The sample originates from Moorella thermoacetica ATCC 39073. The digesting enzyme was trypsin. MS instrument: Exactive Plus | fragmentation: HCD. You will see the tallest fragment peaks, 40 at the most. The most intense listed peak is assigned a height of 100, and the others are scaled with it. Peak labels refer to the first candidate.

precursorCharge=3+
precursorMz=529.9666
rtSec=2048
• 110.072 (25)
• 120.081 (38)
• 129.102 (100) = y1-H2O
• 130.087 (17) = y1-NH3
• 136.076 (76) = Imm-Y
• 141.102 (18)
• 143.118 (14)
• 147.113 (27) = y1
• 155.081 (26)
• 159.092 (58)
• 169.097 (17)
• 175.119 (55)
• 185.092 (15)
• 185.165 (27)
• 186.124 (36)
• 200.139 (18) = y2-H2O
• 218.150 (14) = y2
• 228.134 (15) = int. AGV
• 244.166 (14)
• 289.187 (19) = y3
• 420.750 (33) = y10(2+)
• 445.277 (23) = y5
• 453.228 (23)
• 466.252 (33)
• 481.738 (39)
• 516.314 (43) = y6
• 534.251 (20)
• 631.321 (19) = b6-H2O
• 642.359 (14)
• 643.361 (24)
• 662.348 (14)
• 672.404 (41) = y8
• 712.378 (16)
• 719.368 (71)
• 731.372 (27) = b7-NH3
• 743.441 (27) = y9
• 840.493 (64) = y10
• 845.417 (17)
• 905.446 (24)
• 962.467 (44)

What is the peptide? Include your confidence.
QTAYGKVPAGVAGVAAK (99%)

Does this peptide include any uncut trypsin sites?
1, namely after K6.